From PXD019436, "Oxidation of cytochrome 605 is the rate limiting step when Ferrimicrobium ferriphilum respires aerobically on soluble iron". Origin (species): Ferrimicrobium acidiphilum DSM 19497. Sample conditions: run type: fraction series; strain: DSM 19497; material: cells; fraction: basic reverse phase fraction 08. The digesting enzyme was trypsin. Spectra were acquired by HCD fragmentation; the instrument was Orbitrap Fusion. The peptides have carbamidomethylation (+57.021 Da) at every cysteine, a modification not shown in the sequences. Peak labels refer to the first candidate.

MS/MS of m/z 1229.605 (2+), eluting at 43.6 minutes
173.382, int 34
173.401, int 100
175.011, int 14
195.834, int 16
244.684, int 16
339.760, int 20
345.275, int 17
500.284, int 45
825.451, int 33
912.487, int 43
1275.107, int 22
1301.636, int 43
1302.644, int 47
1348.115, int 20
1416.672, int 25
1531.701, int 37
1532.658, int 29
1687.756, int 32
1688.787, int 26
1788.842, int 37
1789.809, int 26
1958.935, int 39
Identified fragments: 1302.64 y11 isotope, 500.28 y4, 1301.64 y11, 912.49 y8, 1958.94 b19, 1788.84 y16, 1531.70 y13, 825.45 y7, 1416.67 y12
Top hit: EGSLLGLTGVDDPYESPLDPDLR
Confidence: 0.90
Modifications: none
Matched intensity: 48%
Bond coverage: 7 of 22
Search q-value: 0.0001
Species: Ferrimicrobium acidiphilum
Neutral mass: 2457.195 Da
Stretches of unproven order: E1-L7, T8-V10, P13-E15, P17-D19, P20-R23